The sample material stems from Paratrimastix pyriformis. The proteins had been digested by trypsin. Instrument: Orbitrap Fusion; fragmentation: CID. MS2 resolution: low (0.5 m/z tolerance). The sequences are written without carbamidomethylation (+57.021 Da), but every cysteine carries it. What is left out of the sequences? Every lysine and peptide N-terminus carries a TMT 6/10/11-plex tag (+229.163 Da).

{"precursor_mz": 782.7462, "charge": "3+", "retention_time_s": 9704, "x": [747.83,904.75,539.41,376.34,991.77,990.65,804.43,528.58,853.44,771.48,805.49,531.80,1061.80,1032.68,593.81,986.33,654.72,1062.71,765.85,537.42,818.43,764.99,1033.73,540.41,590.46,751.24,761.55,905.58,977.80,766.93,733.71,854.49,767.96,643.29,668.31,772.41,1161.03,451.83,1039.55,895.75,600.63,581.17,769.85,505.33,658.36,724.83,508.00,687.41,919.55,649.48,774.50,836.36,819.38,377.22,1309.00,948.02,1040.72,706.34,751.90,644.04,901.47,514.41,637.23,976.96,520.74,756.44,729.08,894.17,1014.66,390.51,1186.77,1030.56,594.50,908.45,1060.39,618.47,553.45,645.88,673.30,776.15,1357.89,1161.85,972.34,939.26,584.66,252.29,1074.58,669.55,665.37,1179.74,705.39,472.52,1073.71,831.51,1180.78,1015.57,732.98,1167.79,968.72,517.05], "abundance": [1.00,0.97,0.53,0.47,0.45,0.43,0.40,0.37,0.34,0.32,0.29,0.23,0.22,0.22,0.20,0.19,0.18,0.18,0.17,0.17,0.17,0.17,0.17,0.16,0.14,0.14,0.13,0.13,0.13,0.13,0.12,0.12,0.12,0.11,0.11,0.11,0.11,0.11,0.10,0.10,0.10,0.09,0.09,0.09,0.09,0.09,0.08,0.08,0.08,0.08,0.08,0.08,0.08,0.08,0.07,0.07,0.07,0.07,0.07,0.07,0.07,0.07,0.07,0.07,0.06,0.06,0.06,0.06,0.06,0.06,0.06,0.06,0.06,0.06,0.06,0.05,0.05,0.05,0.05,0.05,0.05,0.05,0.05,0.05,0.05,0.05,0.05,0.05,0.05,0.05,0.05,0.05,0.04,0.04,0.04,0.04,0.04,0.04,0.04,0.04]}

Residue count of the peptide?
16 residues.

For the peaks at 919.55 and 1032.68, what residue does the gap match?
Gap 113.13: leucine or isoleucine (L/I), residue mass 113.08.

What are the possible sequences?
* LEGAFATIM[+15.9949]QWANEYK (99%)

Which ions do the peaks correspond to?
376.34 [y1] | 377.22 [y1 iso1] | 472.52 [b2] | 508.00 [b8-H2O²⁺] | 517.05 [b8²⁺] | 539.41 [y2] | 540.41 [y2 iso1] | 590.46 [b9²⁺] | 654.72 [b10²⁺] | 668.31 [y3] | 747.83 [b11²⁺] | 764.99 [y10²⁺] | 818.43 [b6] | 819.38 [b6 iso1] | 853.44 [y5] | 854.49 [y5 iso1] | 895.75 [b14-H2O²⁺] | 904.75 [b14²⁺] | 919.55 [b7] | 986.33 [b15²⁺] | 1014.66 [b8-H2O] | 1015.57 [b8-H2O iso1] | 1032.68 [b8] | 1033.73 [b8 iso1] | 1039.55 [y6] | 1040.72 [y6 iso1] | 1167.79 [y7] | 1179.74 [b9] | 1180.78 [b9 iso1]